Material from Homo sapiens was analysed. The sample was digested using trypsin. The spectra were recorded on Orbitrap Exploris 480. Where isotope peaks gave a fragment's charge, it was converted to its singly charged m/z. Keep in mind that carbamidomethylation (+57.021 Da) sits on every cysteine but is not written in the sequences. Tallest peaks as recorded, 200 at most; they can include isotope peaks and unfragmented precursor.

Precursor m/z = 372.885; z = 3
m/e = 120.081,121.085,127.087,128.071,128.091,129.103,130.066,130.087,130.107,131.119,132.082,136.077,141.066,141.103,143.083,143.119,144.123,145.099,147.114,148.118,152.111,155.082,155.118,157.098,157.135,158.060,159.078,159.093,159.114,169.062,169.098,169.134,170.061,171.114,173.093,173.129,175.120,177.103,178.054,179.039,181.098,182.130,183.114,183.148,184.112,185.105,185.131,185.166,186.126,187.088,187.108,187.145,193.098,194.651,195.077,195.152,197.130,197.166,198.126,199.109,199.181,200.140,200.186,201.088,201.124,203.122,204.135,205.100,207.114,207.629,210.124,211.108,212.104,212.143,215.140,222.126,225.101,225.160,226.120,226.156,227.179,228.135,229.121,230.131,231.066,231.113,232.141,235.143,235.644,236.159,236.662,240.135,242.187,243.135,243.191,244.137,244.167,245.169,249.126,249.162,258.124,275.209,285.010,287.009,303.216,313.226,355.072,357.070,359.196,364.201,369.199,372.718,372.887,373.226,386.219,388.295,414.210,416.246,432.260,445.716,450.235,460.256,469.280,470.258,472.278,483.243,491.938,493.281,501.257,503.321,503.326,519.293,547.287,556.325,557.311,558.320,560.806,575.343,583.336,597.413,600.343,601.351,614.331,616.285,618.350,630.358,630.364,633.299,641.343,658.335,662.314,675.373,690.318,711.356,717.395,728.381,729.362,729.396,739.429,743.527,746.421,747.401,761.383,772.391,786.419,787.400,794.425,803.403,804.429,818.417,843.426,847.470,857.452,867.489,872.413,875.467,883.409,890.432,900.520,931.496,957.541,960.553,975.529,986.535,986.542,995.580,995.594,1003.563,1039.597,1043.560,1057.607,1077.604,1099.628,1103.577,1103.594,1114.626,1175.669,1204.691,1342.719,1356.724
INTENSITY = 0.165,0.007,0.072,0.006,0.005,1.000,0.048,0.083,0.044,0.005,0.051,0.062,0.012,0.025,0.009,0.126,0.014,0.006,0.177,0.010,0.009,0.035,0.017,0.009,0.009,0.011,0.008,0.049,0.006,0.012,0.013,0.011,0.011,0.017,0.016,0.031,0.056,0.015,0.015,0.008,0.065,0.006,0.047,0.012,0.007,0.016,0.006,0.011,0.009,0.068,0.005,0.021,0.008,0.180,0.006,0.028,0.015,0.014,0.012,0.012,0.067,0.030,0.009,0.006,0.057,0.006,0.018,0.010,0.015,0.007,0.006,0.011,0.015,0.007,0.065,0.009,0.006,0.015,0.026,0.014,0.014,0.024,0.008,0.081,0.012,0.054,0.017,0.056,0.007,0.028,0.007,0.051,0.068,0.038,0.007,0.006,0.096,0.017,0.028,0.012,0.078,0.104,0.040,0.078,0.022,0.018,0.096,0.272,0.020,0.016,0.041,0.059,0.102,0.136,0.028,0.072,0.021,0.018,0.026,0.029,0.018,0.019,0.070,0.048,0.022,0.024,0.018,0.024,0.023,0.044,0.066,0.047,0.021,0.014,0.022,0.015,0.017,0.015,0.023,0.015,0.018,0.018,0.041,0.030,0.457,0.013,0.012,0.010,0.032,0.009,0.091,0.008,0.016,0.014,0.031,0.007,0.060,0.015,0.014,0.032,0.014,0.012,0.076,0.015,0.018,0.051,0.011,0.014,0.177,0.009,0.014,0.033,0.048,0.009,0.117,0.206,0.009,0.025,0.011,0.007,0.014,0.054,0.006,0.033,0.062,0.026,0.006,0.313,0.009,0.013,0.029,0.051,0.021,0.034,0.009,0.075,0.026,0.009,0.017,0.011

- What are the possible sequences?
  {"KIADADLSRK": "confident, 98%"}

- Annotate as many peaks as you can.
  129.103 (y1-H2O) | 130.087 (y1-NH3) | 130.107 (y1-H2O isotope) | 147.114 (y1) | 148.118 (y1 isotope) | 152.111 (y2^2+) | 225.160 (b2-NH3) | 242.187 (b2) | 243.191 (b2 isotope) | 303.216 (y2) | 313.226 (b3) | 364.201 (b7^2+) | 372.887 (precursor^3+) | 503.326 (y4) | 600.343 (y5-H2O) | 618.350 (y5) | 786.419 (y7-H2O) | 787.400 (y7-NH3) | 804.429 (y7) | 857.452 (y8-H2O) | 875.467 (y8)

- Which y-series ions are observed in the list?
  y1, y2, y4, y5, y7 and y8.